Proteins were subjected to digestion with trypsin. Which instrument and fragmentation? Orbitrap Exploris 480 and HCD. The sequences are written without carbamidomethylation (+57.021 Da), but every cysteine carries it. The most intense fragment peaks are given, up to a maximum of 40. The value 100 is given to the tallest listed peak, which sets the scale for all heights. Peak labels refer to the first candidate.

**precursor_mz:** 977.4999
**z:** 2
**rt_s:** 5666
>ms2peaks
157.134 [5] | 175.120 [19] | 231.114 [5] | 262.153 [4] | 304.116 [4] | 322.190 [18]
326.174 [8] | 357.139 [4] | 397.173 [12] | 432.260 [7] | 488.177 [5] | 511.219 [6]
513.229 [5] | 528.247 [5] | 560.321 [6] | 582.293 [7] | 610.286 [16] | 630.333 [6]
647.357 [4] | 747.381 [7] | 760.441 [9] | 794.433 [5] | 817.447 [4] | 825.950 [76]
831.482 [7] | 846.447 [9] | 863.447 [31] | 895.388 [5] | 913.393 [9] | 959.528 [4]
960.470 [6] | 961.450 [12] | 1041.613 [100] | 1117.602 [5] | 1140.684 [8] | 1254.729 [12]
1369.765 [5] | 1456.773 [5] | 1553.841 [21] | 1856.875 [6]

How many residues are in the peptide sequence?
The peptide is 19 residues long.

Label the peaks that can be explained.
175.120 -> y(1) +R; 262.153 -> y(2) +S; 432.260 -> y(4) +GL; 560.321 -> y(5) +Q; 760.441 -> y(7) +SI; 831.482 -> y(8) +A; 1041.613 -> y(10) +PL; 1140.684 -> y(11) +V; 1254.729 -> y(12) +N; 1369.765 -> y(13) +D; 1553.841 -> y(15) +PS; 825.950 -> y(16)^2+ +P; 304.116 -> b(3) +SDT; 913.393 -> b(9); 895.388 -> b(9)-H2O; 397.173 -> internal-PPSD; 511.219 -> internal-PPSDN; 610.286 -> internal-PPSDNV

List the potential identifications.
SDTPPSDNVPLASIQGLSR
ID confidence: 0.99
Close rivals: none close

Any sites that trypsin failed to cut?
Zero missed sites.

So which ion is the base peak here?
You are looking at y(10) at m/z 1041.613, which corresponds to the last 10 residues (PLASIQGLSR), charge 1+.

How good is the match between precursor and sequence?
We calculate m/z 977.4974, so the error is +2.5 ppm.